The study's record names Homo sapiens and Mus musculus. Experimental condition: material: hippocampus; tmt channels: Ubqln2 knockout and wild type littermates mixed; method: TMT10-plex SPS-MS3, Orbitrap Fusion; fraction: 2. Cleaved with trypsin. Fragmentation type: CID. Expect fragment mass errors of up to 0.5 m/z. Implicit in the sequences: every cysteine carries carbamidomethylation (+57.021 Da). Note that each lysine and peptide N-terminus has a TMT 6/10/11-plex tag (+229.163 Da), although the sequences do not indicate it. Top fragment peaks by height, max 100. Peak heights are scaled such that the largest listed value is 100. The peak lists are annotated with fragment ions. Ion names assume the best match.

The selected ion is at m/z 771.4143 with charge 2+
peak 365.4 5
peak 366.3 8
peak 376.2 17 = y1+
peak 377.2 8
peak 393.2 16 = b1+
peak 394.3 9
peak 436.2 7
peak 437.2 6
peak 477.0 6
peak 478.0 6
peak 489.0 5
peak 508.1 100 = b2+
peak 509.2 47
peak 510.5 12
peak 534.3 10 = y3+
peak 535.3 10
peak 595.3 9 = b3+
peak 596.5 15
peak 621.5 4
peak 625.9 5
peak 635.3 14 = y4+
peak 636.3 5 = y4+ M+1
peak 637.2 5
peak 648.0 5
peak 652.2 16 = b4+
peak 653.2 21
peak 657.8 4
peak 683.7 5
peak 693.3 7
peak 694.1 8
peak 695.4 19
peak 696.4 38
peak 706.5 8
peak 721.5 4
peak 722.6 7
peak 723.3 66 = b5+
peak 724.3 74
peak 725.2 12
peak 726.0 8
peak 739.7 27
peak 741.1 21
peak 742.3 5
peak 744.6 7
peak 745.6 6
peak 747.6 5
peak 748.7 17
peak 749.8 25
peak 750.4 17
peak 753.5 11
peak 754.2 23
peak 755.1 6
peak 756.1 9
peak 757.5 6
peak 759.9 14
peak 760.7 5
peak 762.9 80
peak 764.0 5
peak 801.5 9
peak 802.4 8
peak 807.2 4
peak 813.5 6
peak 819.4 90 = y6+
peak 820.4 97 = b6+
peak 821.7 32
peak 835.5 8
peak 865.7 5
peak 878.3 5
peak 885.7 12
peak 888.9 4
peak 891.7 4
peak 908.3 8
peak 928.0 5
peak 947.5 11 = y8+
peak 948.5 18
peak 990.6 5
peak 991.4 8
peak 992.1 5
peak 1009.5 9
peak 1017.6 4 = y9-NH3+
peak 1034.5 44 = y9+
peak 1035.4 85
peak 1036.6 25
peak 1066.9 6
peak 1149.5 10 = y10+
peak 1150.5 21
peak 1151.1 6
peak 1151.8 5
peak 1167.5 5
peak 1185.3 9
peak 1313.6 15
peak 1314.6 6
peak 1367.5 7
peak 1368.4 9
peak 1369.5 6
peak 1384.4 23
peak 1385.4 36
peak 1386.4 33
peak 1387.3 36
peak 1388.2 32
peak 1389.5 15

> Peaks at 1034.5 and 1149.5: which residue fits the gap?
A gap of 115.0 fits aspartate (D), residue mass 115.0.

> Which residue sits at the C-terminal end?
Lysine, symbol K.

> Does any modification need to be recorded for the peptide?
No reportable modification.

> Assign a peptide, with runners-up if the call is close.
YDSGAPSTGTK
ID confidence: confident

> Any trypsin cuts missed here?
Missed sites: 0.

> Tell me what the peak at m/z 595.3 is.
The ion observed at m/z 595.3 is b3+. It represents the first 3 residues (YDS), charge 1+.

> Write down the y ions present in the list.
y1, y3, y4, y6, y8, y9 and y10.

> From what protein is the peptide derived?
Nuclear receptor corepressor 2 (Ncor2, Q9WU42, Mus musculus), residues 1429 to 1439.